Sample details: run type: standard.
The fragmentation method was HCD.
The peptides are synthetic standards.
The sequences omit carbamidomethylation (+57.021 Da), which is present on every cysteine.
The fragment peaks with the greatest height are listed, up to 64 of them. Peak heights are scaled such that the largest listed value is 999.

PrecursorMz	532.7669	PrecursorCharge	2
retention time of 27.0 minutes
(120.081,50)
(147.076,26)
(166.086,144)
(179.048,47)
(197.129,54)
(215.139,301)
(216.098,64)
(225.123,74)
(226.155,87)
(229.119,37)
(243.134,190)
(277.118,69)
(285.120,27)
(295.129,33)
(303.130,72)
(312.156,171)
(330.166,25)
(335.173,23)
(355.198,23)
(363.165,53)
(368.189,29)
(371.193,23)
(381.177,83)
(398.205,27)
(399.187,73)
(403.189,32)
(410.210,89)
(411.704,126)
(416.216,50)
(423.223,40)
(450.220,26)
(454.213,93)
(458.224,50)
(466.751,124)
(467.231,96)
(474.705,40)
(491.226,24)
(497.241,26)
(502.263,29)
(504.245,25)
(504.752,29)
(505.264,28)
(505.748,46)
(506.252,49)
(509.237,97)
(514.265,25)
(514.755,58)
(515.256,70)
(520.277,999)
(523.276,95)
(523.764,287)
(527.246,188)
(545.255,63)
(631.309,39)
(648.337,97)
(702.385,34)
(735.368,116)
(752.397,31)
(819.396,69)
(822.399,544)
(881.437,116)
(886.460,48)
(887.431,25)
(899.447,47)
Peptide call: EISSQPKEF (99%)
Mods: none | Mass error: +0.6 ppm | Cleavages seen: 7 of 8 | Order not shown by the fragments: E1-I2
Fragment assignments: Imm-F = 120.08; y(1) = 166.09; a(2) = 215.14; SQ internal = 216.10; b(2)-H2O = 225.12; PK internal = 226.16; b(2) = 243.13; y(2)-H2O = 277.12; SSQ-H2O internal = 285.12; y(2) = 295.13; SSQ internal = 303.13; b(3)-H2O = 312.16; b(3) = 330.17; PKE internal = 355.20; y(6)²⁺ = 368.19; b(4)-H2O = 399.19; y(7)-NH3²⁺ = 403.19; y(7)²⁺ = 411.70; ISSQ internal = 416.22; y(3) = 423.22; y(4)-H2O = 502.26; y(4) = 520.28; prec-H2O²⁺ = 523.76; b(5)-H2O = 527.25; b(5) = 545.26; y(5)-NH3 = 631.31; y(5) = 648.34; y(6) = 735.37; b(7)-H2O = 752.40; y(7) = 822.40; b(8)-H2O = 881.44; b(8) = 899.45